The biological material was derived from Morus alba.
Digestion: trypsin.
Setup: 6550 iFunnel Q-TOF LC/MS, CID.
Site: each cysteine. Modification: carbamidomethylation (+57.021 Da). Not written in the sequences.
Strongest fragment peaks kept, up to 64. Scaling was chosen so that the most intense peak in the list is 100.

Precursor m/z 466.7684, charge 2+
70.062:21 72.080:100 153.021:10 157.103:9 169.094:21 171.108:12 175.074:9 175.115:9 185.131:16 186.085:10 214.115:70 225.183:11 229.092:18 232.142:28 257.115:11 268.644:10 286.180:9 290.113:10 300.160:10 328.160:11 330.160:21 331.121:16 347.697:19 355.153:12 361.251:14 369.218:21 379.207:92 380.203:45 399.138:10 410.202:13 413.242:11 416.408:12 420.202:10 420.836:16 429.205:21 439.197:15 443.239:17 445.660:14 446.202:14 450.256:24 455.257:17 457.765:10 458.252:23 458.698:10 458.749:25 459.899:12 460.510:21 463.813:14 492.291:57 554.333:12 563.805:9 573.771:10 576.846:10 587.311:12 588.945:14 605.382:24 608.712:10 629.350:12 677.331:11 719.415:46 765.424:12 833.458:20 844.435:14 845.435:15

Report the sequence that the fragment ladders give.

The precursor's neutral mass is 931.522 Da, given m/z 466.7684 and charge 2+.

y series, C-terminal residue first, counted from water plus a proton (19.018):
y2 232.142: +213.124 = a gap that fits G + R, or N + V (order open)
y3 379.207: +147.065 = F
y4 492.291: +113.084 = L/I
y5 605.382: +113.091 = L/I
y6 719.415: +114.033 = N
y7 833.458: +114.043 = N
From the end of the y ladder to the whole peptide (MH+): 99.07 = V

Reading from the N-terminal end, the b series starts at a proton (1.007):
b2 214.115: +213.108 = a gap that fits G + R, or N + V (order open)
b3 328.160: +114.045 = N
b5 554.333: +226.173 = a gap consistent with L/I + L/I
Whole peptide (MH+, less water) minus the last b ion: 360.19 = a gap, not read here

Together the steps give VNNLLF[213.124 Da], with each open stretch written as its mass. Mass does not tell L from I, so L stands for either.

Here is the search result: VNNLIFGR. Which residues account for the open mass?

Gap 213.124 -> GR (213.123)
Total: 931.524 Da calculated, 931.522 Da from the precursor.

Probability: 99%
Assignments:
232.14,y2 +GR
379.21,y3 +F
492.29,y4 +I
605.38,y5 +L
719.42,y6 +N
833.46,y7 +N
214.12,b2 +VN
328.16,b3 +N
554.33,b5 +LI
457.77,p-H2O++
458.25,p-NH3++
455.26,NNLI internal
72.08,immonium V
458.75,p-NH3++ isotope